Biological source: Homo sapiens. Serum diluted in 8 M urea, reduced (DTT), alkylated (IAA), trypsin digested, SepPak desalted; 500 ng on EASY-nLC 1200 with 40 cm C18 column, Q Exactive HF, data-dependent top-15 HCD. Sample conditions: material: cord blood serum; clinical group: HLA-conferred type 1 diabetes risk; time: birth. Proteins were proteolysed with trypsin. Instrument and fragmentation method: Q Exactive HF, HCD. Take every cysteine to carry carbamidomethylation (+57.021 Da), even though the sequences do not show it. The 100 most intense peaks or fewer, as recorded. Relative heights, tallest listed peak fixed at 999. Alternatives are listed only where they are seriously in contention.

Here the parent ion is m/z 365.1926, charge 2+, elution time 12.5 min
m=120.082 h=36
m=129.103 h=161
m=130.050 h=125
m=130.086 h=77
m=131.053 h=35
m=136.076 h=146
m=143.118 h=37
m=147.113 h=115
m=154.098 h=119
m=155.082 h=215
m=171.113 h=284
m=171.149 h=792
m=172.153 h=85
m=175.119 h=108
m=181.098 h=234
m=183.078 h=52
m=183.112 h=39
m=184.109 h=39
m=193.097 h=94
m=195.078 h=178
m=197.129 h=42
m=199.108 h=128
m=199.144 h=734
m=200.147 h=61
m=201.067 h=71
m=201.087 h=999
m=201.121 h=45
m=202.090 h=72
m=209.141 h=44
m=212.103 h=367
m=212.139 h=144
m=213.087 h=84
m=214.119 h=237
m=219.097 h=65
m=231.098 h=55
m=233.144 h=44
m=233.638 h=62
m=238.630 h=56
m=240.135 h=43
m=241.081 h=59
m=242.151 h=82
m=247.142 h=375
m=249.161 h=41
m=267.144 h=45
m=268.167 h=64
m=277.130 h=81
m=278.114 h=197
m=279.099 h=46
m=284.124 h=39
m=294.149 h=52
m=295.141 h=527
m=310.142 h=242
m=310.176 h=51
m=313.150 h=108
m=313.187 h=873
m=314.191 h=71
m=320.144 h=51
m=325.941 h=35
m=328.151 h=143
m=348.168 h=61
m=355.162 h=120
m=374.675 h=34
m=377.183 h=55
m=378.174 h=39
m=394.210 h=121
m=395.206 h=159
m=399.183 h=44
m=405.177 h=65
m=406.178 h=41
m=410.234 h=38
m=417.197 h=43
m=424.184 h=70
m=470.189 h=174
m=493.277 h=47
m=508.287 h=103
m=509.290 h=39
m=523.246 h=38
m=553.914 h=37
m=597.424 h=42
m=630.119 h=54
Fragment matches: a2 at 171.15, a2 isotope at 172.15, b2 at 199.14, b2 isotope at 200.15, y2-H2O at 201.09, y2-H2O isotope at 202.09, y2 at 219.10, int NPT-H2O at 295.14, int PTE-H2O at 310.14, int NPT at 313.15, b3 at 313.19, b3 isotope at 314.19, y3 at 320.14, int PTE at 328.15, y4-H2O at 399.18, b4 at 410.23, y4 at 417.20, b5-H2O at 493.28
Sequences that fit: {"VVNPTEA": "fair, 80%"}
Neutral mass: 728.371 Da